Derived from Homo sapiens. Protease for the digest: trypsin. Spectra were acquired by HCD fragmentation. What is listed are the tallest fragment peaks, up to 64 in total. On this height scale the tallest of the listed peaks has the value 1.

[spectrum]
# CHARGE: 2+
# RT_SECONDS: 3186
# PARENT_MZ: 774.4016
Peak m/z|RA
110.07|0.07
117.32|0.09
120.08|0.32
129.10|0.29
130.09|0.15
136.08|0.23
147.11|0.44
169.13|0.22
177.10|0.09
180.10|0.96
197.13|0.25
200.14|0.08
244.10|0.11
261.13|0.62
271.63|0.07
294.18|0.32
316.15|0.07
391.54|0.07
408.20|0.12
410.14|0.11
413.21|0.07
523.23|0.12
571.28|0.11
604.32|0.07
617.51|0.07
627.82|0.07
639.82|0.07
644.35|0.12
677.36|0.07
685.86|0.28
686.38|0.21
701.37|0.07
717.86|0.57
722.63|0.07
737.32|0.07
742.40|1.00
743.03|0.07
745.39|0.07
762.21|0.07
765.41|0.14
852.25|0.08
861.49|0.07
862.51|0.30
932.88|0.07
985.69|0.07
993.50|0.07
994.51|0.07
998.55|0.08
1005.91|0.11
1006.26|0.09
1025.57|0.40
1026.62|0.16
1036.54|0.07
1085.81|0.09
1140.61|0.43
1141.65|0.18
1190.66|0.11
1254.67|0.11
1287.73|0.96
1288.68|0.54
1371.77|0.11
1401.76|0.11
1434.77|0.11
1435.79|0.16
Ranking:
1) IM[Oxidation]FDYGLRELFK	very strong
Cleavages seen: 8 of 11
Source protein: Rab GTPase-activating protein 1 (RABGAP1, Q9Y3P9)
Observed mass: 1546.789 Da
Ion assignments: imm F at 120.08; y1-H2O at 129.10; y1-NH3 at 130.09; imm Y at 136.08; y1 at 147.11; b2-CH4SO at 197.13; b2 at 261.13; y2 at 294.18; b3 at 408.20; M[Oxidation]FD internal at 410.14; b4 at 523.23; b9 2+ at 571.28; b10 2+ at 627.82; y10 2+ at 644.35; y11-CH4SO 2+ at 685.86; y11 2+ at 717.86; p-CH4SO 2+ at 742.40; p-H2O 2+ at 765.41; y7 at 862.51; y8 at 1025.57; y9 at 1140.61